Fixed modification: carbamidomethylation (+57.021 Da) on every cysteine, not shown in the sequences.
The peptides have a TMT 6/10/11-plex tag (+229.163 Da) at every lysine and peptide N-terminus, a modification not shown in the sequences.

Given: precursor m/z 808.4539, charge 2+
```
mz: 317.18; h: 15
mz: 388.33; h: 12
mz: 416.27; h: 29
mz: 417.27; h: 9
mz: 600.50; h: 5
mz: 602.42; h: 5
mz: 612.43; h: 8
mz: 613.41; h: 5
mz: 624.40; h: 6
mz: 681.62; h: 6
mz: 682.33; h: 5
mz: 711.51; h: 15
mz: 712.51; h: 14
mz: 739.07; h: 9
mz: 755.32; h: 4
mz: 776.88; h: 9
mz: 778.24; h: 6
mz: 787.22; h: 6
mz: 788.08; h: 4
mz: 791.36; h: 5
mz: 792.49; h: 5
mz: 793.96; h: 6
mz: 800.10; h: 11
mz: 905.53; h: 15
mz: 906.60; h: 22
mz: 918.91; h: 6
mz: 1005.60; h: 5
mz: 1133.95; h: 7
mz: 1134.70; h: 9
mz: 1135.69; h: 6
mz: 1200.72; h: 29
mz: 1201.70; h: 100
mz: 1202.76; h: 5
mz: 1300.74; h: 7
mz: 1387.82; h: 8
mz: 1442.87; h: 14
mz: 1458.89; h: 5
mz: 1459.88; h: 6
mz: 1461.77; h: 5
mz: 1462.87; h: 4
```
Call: SVPVVPSFVANDR [very likely]
Mods: only the fixed ones | Chemical formula: C70[13C]4H119N18[15N]O21 | Calculated mass: 1614.8932 Da | Error: +0.0 ppm | Matched intensity: 31% | Bonds covered: 4 of 12 | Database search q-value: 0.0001 | Measured neutral mass: 1614.893 Da | Order not fixed by the main ion series: P3-V4, P6-R13
Explained peaks: 317.18 -> b1+, 388.33 -> a2+, 416.27 -> b2+, 417.27 -> b2+ M+1, 612.43 -> b4+, 711.51 -> b5+, 791.36 -> y7-NH3+, 905.53 -> y8+, 1200.72 -> y11+

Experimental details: Sample source (organism): Homo sapiens. The sample: run type: fraction series; strain: Jurkat; material: cells; health: T-cell acute lymphoblastic leukemia cell line; time: 4 hours; tmt channels: vehicle (DMSO) x3, ALV1 1 µM, ALV2 1 µM; fraction: 14. Digest: trypsin. MS2 spectra: CID, acquired on Orbitrap Fusion Lumos. The fragment scans are low resolution (about ±0.5 m/z).